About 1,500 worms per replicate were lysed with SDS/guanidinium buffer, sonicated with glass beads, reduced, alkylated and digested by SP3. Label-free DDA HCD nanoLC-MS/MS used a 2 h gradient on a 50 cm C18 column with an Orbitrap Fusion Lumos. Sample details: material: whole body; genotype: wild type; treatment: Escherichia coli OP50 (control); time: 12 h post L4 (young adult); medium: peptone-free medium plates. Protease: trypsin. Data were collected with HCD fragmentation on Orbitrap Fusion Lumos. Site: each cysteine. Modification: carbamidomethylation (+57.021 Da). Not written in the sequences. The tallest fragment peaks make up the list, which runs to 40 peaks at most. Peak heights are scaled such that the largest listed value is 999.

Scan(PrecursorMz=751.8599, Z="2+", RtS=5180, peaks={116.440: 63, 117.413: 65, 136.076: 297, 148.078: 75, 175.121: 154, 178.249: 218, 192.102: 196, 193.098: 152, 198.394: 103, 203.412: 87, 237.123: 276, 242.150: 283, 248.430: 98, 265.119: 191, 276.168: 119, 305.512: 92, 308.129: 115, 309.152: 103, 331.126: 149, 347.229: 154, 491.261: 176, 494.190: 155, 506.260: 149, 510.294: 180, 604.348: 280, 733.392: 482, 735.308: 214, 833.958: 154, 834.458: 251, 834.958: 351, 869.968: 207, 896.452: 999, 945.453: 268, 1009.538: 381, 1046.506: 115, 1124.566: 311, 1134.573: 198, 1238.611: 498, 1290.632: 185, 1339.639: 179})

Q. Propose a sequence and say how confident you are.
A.
- YTNDLYELQSTR (0.99)

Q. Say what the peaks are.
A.
y1	175.121
y2	276.168
y4	491.261
y5	604.348
y6	733.392
y7	896.452
y8	1009.538
y9	1124.566
y10	1238.611
y11	1339.639
b2	265.119
b4	494.190
a2	237.123
internal-LQ	242.150
internal-TND	331.126
immonium Y	136.076

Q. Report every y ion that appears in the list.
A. y1, y2, y4, y5, y6, y7, y8, y9, y10 and y11.

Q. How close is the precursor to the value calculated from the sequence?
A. Calculated m/z: 751.8597; error: +0.2 ppm.